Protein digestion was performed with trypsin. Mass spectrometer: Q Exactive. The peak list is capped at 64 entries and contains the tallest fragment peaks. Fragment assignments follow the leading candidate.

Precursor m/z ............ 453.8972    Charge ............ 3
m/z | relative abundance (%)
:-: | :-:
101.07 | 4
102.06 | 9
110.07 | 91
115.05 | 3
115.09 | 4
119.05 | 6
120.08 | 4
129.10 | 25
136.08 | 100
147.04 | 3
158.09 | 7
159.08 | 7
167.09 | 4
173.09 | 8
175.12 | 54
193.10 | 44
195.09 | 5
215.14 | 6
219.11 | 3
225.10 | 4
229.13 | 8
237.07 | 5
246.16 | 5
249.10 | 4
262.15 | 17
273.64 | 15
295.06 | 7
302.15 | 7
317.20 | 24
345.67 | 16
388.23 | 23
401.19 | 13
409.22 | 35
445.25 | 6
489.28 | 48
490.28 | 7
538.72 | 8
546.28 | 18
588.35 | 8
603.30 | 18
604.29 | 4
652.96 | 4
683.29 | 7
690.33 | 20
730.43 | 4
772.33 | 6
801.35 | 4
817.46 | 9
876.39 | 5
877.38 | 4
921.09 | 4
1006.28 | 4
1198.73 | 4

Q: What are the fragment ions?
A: 175.12 y1 +R; 246.16 y2 +A; 317.20 y3 +A; 388.23 y4 +A; 489.28 y5 +T; 588.35 y6 +V; 730.43 y8 +AA; 817.46 y9 +S; 772.33 b8; 158.09 y1-NH3; 229.13 y2-NH3; 683.29 b7-H2O; 193.10 a2; 159.08 int(SA); 173.09 int(TA); 225.10 int(HS); 101.07 imm(Q); 110.07 imm(H); 136.08 imm(Y)

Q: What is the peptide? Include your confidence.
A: GYGQHSAAVTAAAR
Estimated confidence: 99%
Runners-up: none found